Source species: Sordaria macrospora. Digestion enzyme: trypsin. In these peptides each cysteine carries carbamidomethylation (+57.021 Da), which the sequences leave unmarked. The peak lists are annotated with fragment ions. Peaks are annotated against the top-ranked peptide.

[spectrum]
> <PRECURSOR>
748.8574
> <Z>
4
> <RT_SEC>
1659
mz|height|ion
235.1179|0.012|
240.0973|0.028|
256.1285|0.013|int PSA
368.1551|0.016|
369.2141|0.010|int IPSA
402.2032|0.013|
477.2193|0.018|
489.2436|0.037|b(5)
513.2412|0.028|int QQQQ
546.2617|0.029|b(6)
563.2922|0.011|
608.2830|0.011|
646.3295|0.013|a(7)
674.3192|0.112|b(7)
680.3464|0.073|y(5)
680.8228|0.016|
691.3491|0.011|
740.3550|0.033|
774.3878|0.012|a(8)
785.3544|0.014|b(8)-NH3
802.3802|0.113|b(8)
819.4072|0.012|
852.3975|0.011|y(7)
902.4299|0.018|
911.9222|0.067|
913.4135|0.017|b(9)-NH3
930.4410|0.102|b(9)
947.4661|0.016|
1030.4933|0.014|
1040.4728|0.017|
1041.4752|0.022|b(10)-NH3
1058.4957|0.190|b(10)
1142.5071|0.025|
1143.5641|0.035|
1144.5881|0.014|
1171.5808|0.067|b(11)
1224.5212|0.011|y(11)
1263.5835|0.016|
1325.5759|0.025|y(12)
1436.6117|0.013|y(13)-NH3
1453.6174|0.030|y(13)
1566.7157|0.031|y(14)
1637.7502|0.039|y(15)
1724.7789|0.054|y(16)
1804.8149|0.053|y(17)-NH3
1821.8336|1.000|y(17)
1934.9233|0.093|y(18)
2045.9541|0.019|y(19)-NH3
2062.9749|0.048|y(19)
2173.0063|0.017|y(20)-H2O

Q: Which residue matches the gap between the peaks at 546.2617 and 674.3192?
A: The distance between the peaks is 128.0575, which fits the residue mass of glutamine (Q), 128.0586.

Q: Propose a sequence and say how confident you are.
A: RGSTSGQQQQIPSALQTGGEEGDYGRER (secure)

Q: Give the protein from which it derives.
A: Pyridoxamine 5'-phosphate oxidase N-terminal domain-containing protein (SMACR_01281, A0A8S8ZZQ0), residues 182 to 209.